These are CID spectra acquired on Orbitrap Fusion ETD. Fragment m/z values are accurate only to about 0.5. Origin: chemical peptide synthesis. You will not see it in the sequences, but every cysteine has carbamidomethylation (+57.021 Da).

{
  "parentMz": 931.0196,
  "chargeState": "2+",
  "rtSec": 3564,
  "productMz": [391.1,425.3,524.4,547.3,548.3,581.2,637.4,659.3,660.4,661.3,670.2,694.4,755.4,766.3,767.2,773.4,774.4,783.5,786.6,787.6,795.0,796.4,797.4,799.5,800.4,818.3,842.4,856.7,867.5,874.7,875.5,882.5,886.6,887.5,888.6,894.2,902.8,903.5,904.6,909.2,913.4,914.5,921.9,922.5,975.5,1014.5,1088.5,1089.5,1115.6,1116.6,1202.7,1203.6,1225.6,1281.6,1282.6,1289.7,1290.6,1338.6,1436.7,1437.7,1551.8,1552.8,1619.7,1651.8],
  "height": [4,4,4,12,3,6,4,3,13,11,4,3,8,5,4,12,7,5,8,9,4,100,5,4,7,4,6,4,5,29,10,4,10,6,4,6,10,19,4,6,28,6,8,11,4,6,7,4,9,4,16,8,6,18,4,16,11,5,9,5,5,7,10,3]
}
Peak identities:
547.3: y4
660.4: y5
773.4: y6
886.6: y7
1014.5: y8
1115.6: y9
1202.7: y10
1289.7: y11
1436.7: y12
1551.8: y13
874.7: y15(2+)
425.3: b4
659.3: b6
975.5: b9
1088.5: b10
755.4: y6-H2O
921.9: p-H2O(2+)
548.3: y4+i
774.4: y6+i
887.5: y7+i
1089.5: b10+i
1116.6: y9+i
1203.6: y10+i
1290.6: y11+i
1437.7: y12+i
Putative IDs:
- IPVDFSSTQILLCLVR - 0.99
Mods: only the fixed ones
Chemical formula: C84H141N21O24S
Error: +3.6 ppm
Backbone bonds with an ion: 11 of 15
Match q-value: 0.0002
Order not shown by the fragments: P2-V3, C13-R16